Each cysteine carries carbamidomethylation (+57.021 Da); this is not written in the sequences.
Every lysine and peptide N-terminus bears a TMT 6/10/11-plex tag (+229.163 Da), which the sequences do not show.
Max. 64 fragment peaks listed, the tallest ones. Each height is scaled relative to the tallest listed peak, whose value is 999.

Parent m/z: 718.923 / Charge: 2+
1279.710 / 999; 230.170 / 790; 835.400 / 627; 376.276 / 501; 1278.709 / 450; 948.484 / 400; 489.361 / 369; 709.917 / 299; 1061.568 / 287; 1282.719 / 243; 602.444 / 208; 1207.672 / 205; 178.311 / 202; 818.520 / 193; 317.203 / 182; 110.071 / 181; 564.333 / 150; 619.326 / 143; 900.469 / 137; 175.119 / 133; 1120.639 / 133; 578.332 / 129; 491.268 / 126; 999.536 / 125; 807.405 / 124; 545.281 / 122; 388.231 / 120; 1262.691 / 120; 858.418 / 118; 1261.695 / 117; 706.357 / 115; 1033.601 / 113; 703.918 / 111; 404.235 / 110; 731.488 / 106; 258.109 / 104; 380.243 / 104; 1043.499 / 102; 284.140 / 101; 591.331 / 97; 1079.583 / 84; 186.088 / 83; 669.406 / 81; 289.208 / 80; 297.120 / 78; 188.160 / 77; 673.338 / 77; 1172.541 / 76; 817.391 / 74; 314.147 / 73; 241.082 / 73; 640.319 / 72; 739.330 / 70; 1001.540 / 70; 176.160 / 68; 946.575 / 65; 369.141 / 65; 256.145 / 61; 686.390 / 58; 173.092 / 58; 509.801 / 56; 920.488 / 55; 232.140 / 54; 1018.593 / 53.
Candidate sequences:
- SSSQSEILK (firm, 99%)
Modifications: only the fixed ones
Explained intensity: 49%
Bond coverage: 8 of 8
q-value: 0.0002
Precursor neutral mass: 1435.831 Da
Assignments:
m/z 376.28: y1
m/z 489.36: y2
m/z 602.44: y3
m/z 731.49: y4
m/z 818.52: y5
m/z 946.58: y6
m/z 1033.60: y7
m/z 1120.64: y8
m/z 317.20: b1
m/z 404.24: b2
m/z 491.27: b3
m/z 619.33: b4
m/z 706.36: b5
m/z 835.40: b6
m/z 948.48: b7
m/z 1061.57: b8
m/z 817.39: b6-H2O
m/z 289.21: a1
m/z 591.33: a4
m/z 807.41: a6
m/z 920.49: a7
m/z 709.92: precursor-H2O++
m/z 230.17: cleaved tag

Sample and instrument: Species of origin: Arabidopsis thaliana. Sample conditions: strain: Col-4; material: seedlings; genotype: wild type; medium: half-strength Murashige and Skoog, 1% sucrose, agar; fraction: 5. Protein digestion was performed with trypsin. Mass spectrometer Orbitrap Fusion Lumos, fragmentation HCD.